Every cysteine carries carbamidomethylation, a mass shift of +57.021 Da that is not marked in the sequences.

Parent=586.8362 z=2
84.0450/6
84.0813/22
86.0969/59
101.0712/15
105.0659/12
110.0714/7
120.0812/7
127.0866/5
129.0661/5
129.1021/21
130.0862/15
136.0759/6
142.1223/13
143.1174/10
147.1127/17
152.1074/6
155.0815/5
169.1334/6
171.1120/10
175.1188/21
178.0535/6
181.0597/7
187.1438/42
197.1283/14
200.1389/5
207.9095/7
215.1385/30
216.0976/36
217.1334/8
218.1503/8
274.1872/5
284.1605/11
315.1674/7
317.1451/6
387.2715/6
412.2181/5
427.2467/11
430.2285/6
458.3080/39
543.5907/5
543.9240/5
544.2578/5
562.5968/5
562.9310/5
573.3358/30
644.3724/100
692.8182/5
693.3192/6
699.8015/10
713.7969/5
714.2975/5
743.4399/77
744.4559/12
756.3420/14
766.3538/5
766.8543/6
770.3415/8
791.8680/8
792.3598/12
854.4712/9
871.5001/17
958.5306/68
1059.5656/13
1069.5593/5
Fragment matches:
- Q-NH3 immonium, 84.0450
- L/I immonium, 86.0969
- Q immonium, 101.0712
- internal VA-CO, 143.1174
- internal VA, 171.1120
- y1, 175.1188
- a2, 187.1438
- b2-H2O, 197.1283
- b2, 215.1385
- internal SQ, 216.0976
- y2, 274.1872
- b3-H2O, 284.1605
- internal SQV, 315.1674
- internal TSQ, 317.1451
- y3, 387.2715
- b4-H2O, 412.2181
- y8-H2O++, 427.2467
- b4, 430.2285
- y4, 458.3080
- y5, 573.3358
- y6, 644.3724
- y7, 743.4399
- y8-NH3, 854.4712
- y8, 871.5001
- y9, 958.5306
Best match: LTSQVADAIVR
Match confidence: near certain, 99%
PTMs: none
Chemical formula: C50H89N15O17
Calculated monoisotopic mass: 1171.6561 Da
Precursor mass error: +1.5 ppm
Share of listed intensity explained: 66%
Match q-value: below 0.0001
Protein: GTP cyclohydrolase 1 (folE, A0A9R0UE44)
Position in protein: 134-144
Taxon: Amycolatopsis mediterranei
Order not shown by the fragments: L1-T2

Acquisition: This sample is of Amycolatopsis mediterranei S699 origin. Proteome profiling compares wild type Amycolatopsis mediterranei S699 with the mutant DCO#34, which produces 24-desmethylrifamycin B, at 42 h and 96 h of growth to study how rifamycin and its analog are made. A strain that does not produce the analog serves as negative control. Proteins were cut into peptides with trypsin. Instrument = Q Exactive.